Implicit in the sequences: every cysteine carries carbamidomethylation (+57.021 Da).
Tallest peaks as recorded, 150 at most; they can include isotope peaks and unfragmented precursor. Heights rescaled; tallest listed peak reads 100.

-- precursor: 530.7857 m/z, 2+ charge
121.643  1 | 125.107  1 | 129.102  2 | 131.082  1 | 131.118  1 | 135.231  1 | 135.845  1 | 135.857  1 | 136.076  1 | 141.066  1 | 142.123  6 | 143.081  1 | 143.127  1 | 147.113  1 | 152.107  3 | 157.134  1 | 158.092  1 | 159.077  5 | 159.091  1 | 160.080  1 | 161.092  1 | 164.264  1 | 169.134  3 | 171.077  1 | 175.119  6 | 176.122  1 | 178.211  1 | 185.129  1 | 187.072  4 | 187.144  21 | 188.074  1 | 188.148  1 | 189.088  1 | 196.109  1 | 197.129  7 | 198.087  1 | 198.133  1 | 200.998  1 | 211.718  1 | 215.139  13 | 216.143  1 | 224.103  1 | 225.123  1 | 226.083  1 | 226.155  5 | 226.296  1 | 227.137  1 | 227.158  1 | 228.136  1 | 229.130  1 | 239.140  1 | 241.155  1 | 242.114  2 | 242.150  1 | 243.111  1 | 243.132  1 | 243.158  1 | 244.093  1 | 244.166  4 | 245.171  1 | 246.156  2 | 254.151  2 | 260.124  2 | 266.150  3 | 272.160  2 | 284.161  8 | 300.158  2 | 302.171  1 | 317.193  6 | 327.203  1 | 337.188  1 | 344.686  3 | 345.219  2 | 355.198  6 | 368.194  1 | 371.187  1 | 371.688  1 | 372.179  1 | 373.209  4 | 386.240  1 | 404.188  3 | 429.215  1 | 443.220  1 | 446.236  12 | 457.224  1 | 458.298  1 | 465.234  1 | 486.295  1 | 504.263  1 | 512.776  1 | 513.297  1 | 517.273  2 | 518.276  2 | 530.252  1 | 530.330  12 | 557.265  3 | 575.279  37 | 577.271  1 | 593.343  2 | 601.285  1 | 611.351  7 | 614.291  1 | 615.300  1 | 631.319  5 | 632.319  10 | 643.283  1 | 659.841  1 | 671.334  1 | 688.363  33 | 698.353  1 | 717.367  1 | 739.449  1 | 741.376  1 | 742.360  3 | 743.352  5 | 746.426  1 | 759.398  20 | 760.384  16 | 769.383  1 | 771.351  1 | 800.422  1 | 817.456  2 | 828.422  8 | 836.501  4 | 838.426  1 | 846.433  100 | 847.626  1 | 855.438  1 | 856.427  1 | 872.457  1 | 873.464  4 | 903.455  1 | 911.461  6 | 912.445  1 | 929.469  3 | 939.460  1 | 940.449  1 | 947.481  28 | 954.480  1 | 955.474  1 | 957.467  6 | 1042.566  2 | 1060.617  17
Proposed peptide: LTSAIEEAAR
Match probability: 99%
Other contenders: n/a
Modifications: none
Theoretical neutral mass: 1059.5560 Da
Matched intensity: 67%
Bonds covered: 9 of 9
Neutral mass: 1059.557 Da
Stretches of unproven order: none
Ion assignments: y8 = 846.433, y5 = 575.279, y6 = 688.363, y9 = 947.481, a2 = 187.144, y7 = 759.398, b2 = 215.139, y4 = 446.236, y8-H2O = 828.422, b3-H2O = 284.161, b2-H2O = 197.129, b4-H2O = 355.198, y1 = 175.119, y3 = 317.193, internal SA = 159.077, b4 = 373.209, y9-H2O = 929.469, y6²⁺ = 344.686, y5-H2O = 557.265, internal TSA-H2O = 242.114, internal SAI-H2O = 254.151, internal SAI = 272.160, internal TSA = 260.124, y2 = 246.156, internal TS-H2O = 171.077, internal SA-CO = 131.082, a2 13C = 188.148, b2 13C = 216.143, y7-NH3²⁺ = 371.688, internal AI = 185.129, internal AI-CO = 157.134, internal IEE = 372.179, internal TS = 189.088, b3 = 302.171, internal TS-CO = 161.092, a5 = 458.298, y1-NH3 = 158.092, b5 = 486.295, internal SA 13C = 160.080, b2-H2O 13C = 198.133, y1 13C = 176.122, y9-H2O²⁺ = 465.234, y2-NH3 = 229.130, internal SA-H2O = 141.066, y6-NH3 = 671.334, internal AA = 143.081

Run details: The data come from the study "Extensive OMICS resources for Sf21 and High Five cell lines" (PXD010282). Species listed for the study: Spodoptera frugiperda and Trichoplusia ni. Sample details: strain: High Five; material: cells; extract: tryptic peptides, high pH reversed-phase prefractionated; method: MaxQuant Andromeda peak list, HCD FTMS. Protein cleavage by trypsin. Where isotope peaks gave a fragment's charge, it was converted to its singly charged m/z.